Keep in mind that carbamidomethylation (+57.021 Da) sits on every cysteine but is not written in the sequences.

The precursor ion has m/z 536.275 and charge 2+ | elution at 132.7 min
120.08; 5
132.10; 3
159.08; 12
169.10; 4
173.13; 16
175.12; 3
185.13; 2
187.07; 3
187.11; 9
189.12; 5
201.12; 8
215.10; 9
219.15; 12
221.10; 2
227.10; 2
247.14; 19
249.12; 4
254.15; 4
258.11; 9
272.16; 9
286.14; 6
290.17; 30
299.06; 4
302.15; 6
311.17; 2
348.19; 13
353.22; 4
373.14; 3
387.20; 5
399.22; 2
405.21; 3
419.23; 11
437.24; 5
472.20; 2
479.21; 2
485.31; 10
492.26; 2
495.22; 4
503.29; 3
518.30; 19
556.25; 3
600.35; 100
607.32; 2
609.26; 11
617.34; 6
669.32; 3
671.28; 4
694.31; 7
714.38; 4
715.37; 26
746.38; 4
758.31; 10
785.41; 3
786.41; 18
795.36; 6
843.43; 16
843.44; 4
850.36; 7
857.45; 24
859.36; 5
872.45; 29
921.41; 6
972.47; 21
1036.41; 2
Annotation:
* 175.12 = y1 +R
* 503.29 = y5
* 600.35 = y6 +P
* 715.37 = y7 +D
* 786.41 = y8 +A
* 857.45 = y9 +A
* 972.47 = y10 +D
* 215.10 = b2 +VD
* 286.14 = b3 +A
* 472.20 = b5 +AD
* 187.11 = a2
* 258.11 = int(DAA)
* 373.14 = int(DAAD)
Interpretation: VDAADPAASVR
Confidence: high
Modified residues: none
Formula: C44H74N14O17
Calculated monoisotopic mass: 1070.5356 Da
Explained intensity: 39%
Protein: Molybdenum cofactor biosynthesis protein MoaD (APY09_03655, A0A0V8RZR2)
Position in protein: 112-122
Stretches of unproven order: A7-V10

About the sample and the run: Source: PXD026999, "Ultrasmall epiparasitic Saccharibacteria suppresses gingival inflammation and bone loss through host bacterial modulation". Species sampled: Schaalia odontolytica. Cells grown 24 h in BHI; SDS boiling, freeze-thaw and washes to purify cell walls; mutanolysin release of cell wall proteins; FASP trypsin digestion; C18 cleanup; nanoLC-MS/MS on Orbitrap Fusion. The sample: material: cell wall; medium: brain heart infusion (BHI) broth; time: 24 h growth; extract: mutanolysin-released cell wall proteins. The protein sample was treated with trypsin for digestion. Spectra were acquired on Orbitrap Fusion.